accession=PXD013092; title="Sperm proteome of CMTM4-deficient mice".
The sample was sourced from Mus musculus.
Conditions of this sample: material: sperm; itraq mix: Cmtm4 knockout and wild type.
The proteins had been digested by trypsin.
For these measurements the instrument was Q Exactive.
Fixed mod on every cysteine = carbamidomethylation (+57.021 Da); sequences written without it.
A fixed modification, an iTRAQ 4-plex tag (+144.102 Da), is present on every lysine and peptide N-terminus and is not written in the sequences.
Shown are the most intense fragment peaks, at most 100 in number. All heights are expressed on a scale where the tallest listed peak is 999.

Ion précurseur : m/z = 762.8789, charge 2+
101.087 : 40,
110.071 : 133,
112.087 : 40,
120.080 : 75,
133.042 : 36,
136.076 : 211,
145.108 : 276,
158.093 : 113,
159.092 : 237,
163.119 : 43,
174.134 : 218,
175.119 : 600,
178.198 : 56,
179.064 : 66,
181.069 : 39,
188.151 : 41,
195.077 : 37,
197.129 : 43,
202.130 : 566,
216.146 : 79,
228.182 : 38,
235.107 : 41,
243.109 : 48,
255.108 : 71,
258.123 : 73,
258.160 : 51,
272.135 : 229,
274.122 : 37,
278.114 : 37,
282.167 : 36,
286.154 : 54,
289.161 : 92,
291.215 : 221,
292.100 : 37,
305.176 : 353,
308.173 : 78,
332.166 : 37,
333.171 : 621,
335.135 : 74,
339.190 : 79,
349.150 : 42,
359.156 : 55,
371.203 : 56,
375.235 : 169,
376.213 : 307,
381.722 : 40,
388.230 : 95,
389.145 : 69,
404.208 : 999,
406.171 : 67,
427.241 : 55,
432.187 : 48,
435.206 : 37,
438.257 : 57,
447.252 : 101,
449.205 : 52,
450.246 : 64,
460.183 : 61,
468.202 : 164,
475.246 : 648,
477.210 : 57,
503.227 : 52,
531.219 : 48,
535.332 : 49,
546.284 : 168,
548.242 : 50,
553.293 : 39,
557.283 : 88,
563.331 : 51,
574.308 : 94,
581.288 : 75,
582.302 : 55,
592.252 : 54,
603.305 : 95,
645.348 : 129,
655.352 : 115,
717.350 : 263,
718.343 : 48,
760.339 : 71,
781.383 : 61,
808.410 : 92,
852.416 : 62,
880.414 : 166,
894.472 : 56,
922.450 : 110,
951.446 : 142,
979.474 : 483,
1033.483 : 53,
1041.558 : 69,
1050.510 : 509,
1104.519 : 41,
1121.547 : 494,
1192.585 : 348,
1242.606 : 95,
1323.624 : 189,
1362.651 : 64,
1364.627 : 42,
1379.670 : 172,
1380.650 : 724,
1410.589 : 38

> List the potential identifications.
1. GMAAAGNYAWVNR: near certain

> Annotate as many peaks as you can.
175.119 → y1
289.161 → y2
388.230 → y3
574.308 → y4
645.348 → y5
808.410 → y6
922.450 → y7
979.474 → y8
1050.510 → y9
1121.547 → y10
1192.585 → y11
1323.624 → y12
202.130 → b1
333.171 → b2
404.208 → b3
475.246 → b4
546.284 → b5
603.305 → b6
717.350 → b7
880.414 → b8
951.446 → b9
158.093 → y1-NH3
272.135 → y2-NH3
371.203 → y3-NH3
557.283 → y4-NH3
1033.483 → y9-NH3
1104.519 → y10-NH3
174.134 → a1
305.176 → a2
376.213 → a3
447.252 → a4
852.416 → a8
235.107 → internal YA
243.109 → internal AGN
258.123 → internal AW
258.160 → internal WV-CO
274.122 → internal MAA
278.114 → internal NY
286.154 → internal WV
335.135 → internal GNY
349.150 → internal NYA
406.171 → internal AGNY
112.087 → immonium R-NH3
136.076 → immonium Y
159.092 → immonium W
145.108 → whole tag

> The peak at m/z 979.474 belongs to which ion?
Peak m/z 979.474 -> y8: the last 8 residues (GNYAWVNR), charge 1+.

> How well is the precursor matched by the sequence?
Theoretical m/z 762.8785; mass error +0.5 ppm.